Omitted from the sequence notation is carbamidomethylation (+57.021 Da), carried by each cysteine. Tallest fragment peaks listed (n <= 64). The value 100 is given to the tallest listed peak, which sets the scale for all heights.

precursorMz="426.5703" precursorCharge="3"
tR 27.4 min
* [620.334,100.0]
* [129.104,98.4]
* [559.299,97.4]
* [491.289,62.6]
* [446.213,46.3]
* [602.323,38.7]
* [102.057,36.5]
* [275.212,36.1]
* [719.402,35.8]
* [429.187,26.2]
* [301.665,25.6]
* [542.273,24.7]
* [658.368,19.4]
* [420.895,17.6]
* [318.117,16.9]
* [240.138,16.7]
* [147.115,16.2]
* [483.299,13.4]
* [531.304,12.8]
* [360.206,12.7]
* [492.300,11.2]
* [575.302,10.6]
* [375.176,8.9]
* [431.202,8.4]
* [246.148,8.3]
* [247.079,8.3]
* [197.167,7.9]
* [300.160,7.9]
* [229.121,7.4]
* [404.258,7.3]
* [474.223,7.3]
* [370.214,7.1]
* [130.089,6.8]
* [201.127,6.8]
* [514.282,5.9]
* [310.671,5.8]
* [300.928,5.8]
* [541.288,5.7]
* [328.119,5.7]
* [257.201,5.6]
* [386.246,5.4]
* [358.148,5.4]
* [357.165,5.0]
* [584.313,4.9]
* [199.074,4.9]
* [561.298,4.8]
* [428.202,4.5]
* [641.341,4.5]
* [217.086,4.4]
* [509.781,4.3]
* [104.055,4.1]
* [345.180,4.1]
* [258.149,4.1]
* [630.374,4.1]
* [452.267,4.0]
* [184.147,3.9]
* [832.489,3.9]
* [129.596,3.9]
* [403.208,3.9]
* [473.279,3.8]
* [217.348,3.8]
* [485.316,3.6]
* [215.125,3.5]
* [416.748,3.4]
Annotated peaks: 147.115 is y1+ +K, 275.212 is y2+ +K, 404.258 is y3+ +E, 491.289 is y4+ +S, 246.148 is y4++, 620.334 is y5+ +E, 310.671 is y5++, 719.402 is y6+ +V, 360.206 is y6++, 832.489 is y7+ +L, 416.748 is y7++, 452.267 is y8++ +A, 509.781 is y9++ +D, 575.302 is y10++ +M, 375.176 is b3+ +KMD, 446.213 is b4+ +A, 559.299 is b5+ +L, 658.368 is b6+ +V, 129.104 is y1-H2O+, 130.089 is y1-NH3+, 257.201 is y2-H2O+, 129.596 is y2-NH3++, 386.246 is y3-H2O+, 473.279 is y4-H2O+, 602.323 is y5-H2O+, 301.665 is y5-H2O++, 357.165 is b3-H2O+, 358.148 is b3-NH3+, 428.202 is b4-H2O+, 429.187 is b4-NH3+, 541.288 is b5-H2O+, 542.273 is b5-NH3+, 641.341 is b6-NH3+, 531.304 is a5+, 630.374 is a6+, 420.895 is p-NH3+++, 199.074 is int ES-H2O, 201.127 is int VE-CO, 217.086 is int ES, 229.121 is int VE, 240.138 is int EK-H2O, 247.079 is int MD, 258.149 is int EK, 300.160 is int DAL, 318.117 is int MDA, 345.180 is int SEK, 431.202 is int MDAL, 474.223 is int ESEK, 102.057 is Imm-E, 104.055 is Imm-M
Top candidate: KMDALVESEKK, probability 99%
Modified residues: none
Chemical formula: C54H96N14O19S
Mass error: +15.1 ppm
Share of listed intensity explained: 91%
Cleavages seen: 10 of 10
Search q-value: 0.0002
Source protein: Small ribosomal subunit protein uS19 (rpsS, A0A2R7ZUA7)
Measured neutral mass: 1276.689 Da
Order not fixed by the main ion series: none

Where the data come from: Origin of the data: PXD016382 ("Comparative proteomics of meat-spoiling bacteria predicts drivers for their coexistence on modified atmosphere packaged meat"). The sample was digested using trypsin. Recorded with HCD fragmentation (instrument: Q Exactive HF-X).